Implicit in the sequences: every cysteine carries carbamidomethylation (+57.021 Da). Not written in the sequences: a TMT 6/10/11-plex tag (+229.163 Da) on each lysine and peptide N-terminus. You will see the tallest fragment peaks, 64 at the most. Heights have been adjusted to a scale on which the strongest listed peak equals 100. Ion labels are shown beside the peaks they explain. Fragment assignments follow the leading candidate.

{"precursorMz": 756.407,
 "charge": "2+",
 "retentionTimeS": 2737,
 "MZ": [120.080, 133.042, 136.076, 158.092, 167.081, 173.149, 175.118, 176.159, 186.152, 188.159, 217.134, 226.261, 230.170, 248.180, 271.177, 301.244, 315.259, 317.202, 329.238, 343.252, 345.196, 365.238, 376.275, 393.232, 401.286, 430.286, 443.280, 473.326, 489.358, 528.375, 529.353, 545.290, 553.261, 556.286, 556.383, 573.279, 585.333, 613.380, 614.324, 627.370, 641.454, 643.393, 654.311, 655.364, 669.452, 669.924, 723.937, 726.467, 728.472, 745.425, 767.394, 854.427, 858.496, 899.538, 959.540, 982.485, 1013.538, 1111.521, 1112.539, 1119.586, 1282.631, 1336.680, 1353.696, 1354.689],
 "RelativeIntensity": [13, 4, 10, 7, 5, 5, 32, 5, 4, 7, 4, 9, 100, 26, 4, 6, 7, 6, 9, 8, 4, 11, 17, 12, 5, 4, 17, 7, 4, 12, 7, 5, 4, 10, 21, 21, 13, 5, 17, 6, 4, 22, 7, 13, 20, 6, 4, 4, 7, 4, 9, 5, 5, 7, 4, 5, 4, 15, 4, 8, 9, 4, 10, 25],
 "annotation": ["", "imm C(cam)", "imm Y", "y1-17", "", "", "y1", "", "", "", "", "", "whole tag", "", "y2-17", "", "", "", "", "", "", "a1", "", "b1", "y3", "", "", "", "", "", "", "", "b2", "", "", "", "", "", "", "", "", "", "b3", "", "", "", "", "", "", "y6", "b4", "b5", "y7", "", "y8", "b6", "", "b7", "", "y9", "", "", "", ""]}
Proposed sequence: YCTLSQEILR - confident, 99%
Mods: only the fixed ones; Explained intensity: 37%; Backbone bonds with an ion: 8 of 9; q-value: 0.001; Source protein: Replication termination factor 2 (RTF2, Q9BY42); Protein's organism: Homo sapiens; Precursor neutral mass: 1510.799 Da; Specificity: one end was not made by the enzyme; Residues the ladder does not order: none

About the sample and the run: Taxon: Homo sapiens. Experimental condition: strain: SaOS-2; material: osteosarcoma cells; tmt mix: MST4 overexpression and empty vector control, three replicates each. The protease used was trypsin. The instrument was Orbitrap Fusion, and the fragmentation method was HCD.